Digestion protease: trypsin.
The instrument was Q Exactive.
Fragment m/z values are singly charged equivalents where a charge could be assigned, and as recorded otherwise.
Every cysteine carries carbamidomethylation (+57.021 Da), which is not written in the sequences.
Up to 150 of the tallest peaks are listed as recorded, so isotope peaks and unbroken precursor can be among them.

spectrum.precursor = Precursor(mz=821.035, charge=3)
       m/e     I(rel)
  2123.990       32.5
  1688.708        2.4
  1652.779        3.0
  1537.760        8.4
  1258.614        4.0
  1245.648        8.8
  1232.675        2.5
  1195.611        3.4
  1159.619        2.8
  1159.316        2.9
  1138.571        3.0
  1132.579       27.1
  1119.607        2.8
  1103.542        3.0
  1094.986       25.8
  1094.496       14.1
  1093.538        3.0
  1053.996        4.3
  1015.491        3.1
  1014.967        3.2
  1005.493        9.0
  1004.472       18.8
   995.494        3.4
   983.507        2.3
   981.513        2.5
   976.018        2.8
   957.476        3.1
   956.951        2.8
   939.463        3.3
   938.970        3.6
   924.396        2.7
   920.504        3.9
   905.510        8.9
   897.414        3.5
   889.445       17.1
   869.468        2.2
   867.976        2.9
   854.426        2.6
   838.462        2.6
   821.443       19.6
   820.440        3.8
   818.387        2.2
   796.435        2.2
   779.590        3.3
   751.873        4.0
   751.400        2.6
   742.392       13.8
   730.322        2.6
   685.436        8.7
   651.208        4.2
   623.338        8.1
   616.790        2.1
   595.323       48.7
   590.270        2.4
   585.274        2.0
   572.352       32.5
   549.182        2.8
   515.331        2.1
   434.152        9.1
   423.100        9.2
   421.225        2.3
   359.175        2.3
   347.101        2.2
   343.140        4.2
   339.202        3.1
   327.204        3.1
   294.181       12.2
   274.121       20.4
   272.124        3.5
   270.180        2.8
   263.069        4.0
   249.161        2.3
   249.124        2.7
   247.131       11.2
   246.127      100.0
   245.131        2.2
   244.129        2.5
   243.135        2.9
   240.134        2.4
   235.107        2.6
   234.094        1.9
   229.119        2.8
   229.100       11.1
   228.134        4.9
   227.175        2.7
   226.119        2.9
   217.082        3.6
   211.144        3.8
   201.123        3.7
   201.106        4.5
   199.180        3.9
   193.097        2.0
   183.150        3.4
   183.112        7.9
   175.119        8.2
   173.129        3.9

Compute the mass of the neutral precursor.
From (m/z − 1.00728) × 3 we get 2460.083 Da.

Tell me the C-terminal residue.
Residue: lysine (K).

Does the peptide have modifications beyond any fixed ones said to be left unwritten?
Yes, the peptide carries oxidation on M5.

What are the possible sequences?
CLCDM[Oxidation]IDYEIKDFFPGFFK [almost certain]

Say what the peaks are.
* 294.181 = y2
* 595.323 = y5
* 742.392 = y6
* 889.445 = y7
* 1004.472 = y8
* 1132.579 = y9
* 1245.648 = y10
* 623.338 = y10 2+
* 1537.760 = y12
* 1652.779 = y13
* 956.951 = y15 2+
* 1094.496 = y17 2+
* 274.121 = b2
* 434.152 = b3
* 549.182 = b4
* 818.387 = y13-NH3 2+
* 246.127 = a2
* 201.123 = int ID-CO
* 229.119 = int ID
* 243.135 = int EI
* 244.129 = int KD
* 263.069 = int DM[Oxidation]
* 423.100 = int CDM[Oxidation]
* 247.131 = a2 isotope

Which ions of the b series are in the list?
b2, b3 and b4.